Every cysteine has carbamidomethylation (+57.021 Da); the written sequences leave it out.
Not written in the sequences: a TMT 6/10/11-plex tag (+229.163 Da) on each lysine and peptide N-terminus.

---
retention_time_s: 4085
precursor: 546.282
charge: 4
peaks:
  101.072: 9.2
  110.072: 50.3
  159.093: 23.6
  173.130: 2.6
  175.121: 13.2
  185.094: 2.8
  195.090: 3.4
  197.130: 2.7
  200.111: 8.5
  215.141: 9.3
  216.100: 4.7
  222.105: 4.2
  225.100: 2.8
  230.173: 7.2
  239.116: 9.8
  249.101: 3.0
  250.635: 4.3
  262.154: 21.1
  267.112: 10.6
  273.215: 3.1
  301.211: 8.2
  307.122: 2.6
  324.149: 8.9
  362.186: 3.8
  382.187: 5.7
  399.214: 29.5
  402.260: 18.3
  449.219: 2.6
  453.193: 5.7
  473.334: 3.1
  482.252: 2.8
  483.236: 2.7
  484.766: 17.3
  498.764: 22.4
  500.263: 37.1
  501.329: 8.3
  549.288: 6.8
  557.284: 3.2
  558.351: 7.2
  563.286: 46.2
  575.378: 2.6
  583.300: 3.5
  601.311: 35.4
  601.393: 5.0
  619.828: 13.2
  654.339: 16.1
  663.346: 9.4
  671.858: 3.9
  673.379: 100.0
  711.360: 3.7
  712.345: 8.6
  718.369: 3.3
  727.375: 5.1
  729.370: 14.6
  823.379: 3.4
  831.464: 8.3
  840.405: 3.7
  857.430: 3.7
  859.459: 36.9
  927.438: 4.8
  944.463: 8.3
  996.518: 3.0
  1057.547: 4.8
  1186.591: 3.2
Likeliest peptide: ATVGDWHELSQQTTHSR
Match confidence: 0.99
Other candidates: none found
Modifications: only the fixed ones | Calculated mass: 2181.0766 Da | Organism: Desulfitobacterium hafniense | Residues whose order the peaks leave open: none
Fragment matches: 673.38 b5, 110.07 Imm-H, 563.29 b8²⁺, 500.26 y4, 859.46 b6, 601.31 y5, 399.21 y3, 159.09 Imm-W, 498.76 b7²⁺, 262.15 y2, 402.26 b2, 654.34 b10-H2O²⁺, 729.37 y6, 175.12 y1, 619.83 b9²⁺, 267.11 int HE, 239.12 int TH, 663.35 b10²⁺, 101.07 Imm-Q, 324.15 int WH, 712.35 y6-NH3, 200.11 y3²⁺, 944.46 y8, 501.33 b3, 831.46 a6, 301.21 b1, 558.35 b4, 230.17 intact tag, 453.19 int WHE, 382.19 y3-NH3, 727.38 b11²⁺, 1057.55 y9, 927.44 y8-NH3, 216.10 int SQ, 250.64 y4²⁺, 840.41 y7-NH3, 857.43 y7, 711.36 y6-H2O, 583.30 y5-H2O, 718.37 b11-H2O²⁺, 1186.59 y10, 473.33 a3, 273.22 a1, 996.52 b7, 249.10 int HE-H2O, 482.25 y4-H2O, 225.10 int HS, 483.24 y4-NH3

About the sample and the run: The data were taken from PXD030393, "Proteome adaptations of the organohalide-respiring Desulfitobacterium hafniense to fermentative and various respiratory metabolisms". Material from Desulfitobacterium hafniense DCB-2 was analysed. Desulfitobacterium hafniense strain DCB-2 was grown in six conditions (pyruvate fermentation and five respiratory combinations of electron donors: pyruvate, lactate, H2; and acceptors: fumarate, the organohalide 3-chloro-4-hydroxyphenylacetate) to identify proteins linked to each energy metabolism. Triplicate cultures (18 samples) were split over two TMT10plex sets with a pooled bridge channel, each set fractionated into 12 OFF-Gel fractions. Conditions of this sample: strain: DCB-2; material: cells; extract: OFF-Gel peptide fraction; fraction: 08. Enzyme used for proteolysis: trypsin. The peptide ions were fragmented by HCD; the mass spectrometer was Orbitrap Fusion Lumos.